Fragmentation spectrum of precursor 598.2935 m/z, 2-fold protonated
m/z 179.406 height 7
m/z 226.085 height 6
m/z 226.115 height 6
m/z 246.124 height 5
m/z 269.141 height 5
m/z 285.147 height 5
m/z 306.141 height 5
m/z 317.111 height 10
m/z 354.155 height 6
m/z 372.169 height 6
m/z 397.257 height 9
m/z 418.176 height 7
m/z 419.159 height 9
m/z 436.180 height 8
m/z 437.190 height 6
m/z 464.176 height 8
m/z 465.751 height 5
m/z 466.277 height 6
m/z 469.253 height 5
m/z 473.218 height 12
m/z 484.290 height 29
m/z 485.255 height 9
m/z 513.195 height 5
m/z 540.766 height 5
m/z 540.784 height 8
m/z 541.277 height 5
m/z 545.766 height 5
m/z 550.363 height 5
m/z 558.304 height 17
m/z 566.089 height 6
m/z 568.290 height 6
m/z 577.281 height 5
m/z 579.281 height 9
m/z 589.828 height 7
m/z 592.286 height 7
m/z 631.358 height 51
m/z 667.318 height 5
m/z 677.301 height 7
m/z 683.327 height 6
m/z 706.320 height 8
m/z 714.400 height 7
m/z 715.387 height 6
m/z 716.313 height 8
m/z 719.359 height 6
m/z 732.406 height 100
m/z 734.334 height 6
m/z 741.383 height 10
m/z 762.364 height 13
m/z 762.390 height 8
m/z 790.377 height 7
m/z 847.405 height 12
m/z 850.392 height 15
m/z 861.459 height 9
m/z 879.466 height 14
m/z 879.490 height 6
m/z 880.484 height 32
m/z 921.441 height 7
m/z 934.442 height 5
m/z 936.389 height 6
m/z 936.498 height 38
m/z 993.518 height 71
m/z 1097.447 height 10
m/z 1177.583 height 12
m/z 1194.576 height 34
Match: DSGGFTFSHIK
Chance of being right: 99%
PTMs: none
Molecular formula: C54H78N14O17
Theoretical neutral mass: 1194.5669 Da
Precursor mass error: +4.6 ppm
Bond coverage: 9 of 10
Observed mass: 1194.572 Da
Identified fragments: b4 317.11, int. FSH-H2O 354.16, int. FSH 372.17, y3 397.26, b5 464.18, y4-H2O 466.28, int. TFSH 473.22, y4 484.29, int. FSHI 485.26, y10^2+ 540.78, y5 631.36, y6-H2O 714.40, y6-NH3 715.39, y6 732.41, y7-H2O 861.46, y7 879.47, b9 936.39, y8 936.50, y9 993.52

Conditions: The biological material was derived from Chryseobacterium nematophagum. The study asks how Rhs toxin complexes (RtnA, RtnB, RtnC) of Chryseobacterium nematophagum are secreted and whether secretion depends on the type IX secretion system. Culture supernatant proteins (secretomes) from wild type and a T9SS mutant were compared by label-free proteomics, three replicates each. The sample: material: culture supernatant (secreted proteins); time: overnight culture; extract: TCA precipitation. Digestion was done with trypsin. Tandem mass spectra were obtained on timsTOF HT.